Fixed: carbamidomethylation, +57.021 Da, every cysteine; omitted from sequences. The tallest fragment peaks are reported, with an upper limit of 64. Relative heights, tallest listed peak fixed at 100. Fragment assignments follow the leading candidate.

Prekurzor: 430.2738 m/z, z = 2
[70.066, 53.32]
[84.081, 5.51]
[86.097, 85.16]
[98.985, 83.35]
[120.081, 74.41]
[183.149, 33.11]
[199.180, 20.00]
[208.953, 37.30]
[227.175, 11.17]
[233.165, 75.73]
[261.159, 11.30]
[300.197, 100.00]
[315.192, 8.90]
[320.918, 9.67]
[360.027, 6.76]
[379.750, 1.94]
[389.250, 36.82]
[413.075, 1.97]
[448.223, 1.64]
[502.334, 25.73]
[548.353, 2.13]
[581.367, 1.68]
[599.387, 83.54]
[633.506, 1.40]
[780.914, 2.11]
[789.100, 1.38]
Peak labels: 70.066: P immonium; 86.097: L/I immonium; 120.081: F immonium; 199.180: int. LL-CO; 227.175: int. LL; 233.165: a2; 261.159: b2; 300.197: y5²⁺; 389.250: y3; 502.334: y4; 599.387: y5
Assignment: FLPLLTR [fairly confident]
Theoretical neutral mass: 858.5327 Da
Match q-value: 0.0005
Protein: glutathione transferase (gst-13, Q22814)
Protein's organism: Caenorhabditis elegans
Observed mass: 858.533 Da
Order taken from the database: F1-L2, L5-R7

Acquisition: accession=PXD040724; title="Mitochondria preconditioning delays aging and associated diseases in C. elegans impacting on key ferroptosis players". Sample: Caenorhabditis elegans. The study asks whether mild iron depletion, through frataxin silencing or the iron chelator bipyridine, protects C. elegans against hypoxia-, age- and proteotoxicity-induced neuromuscular decline, possibly by counteracting ferroptosis. Proteomics of worm lysates was used to examine the mechanism. Experimental condition: material: whole worms; extract: tryptic digest of worm lysate. Proteolysis was carried out with trypsin. Run on Q Exactive.